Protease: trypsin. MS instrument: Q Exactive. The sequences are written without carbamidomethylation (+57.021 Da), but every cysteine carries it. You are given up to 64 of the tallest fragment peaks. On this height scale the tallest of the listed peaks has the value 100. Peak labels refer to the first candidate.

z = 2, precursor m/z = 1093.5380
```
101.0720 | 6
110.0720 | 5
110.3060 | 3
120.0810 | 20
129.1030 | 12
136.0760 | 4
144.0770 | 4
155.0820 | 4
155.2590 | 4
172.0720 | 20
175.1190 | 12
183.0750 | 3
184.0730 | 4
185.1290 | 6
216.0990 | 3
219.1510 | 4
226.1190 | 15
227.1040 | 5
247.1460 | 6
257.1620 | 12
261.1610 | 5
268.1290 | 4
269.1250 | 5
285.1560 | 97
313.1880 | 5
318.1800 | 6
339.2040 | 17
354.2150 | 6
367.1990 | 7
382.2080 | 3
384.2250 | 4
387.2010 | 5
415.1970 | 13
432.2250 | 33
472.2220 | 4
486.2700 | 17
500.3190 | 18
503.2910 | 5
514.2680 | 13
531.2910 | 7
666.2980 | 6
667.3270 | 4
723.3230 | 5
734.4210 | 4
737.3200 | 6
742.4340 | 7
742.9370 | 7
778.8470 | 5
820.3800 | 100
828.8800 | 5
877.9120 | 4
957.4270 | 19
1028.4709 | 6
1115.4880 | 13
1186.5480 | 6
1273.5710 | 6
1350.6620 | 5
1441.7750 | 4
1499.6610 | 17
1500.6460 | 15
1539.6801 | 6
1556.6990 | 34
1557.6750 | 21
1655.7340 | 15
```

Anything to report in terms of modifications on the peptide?
Negative.

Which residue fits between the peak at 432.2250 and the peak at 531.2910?
Spacing 99.0660 -> valine (V), residue mass 99.0684.

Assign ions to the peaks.
  175.12 y1
  666.30 y5
  723.32 y6
  820.38 y7
  957.43 y8
  1028.47 y9
  1115.49 y10
  1186.55 y11
  1273.57 y12
  1499.66 y14
  1556.70 y15
  778.85 y15++
  1655.73 y16
  877.91 y17++
  172.07 b2
  285.16 b3
  432.23 b4
  531.29 b5
  1539.68 y15-NH3
  268.13 b3-NH3
  415.20 b4-NH3
  514.27 b5-NH3
  144.08 a2
  257.16 a3
  155.08 int GP
  219.15 int FV-CO
  226.12 int GPA
  227.10 int PE
  247.15 int FV
  261.16 int LF
  318.18 int GLF
  110.07 immonium H
  120.08 immonium F
  136.08 immonium Y

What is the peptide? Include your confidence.
NGLFVVGPESASAHPGPACYR (90%)

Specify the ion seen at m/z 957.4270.
The peak at m/z 957.4270 comes from y8, that is, the last 8 residues (HPGPACYR), charge 1+.

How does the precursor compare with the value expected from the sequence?
Calculation gives m/z 1093.5260, hence an error of +11.0 ppm.

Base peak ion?
The ion y7 accounts for m/z 820.3800: the last 7 residues (PGPACYR), charge 1+.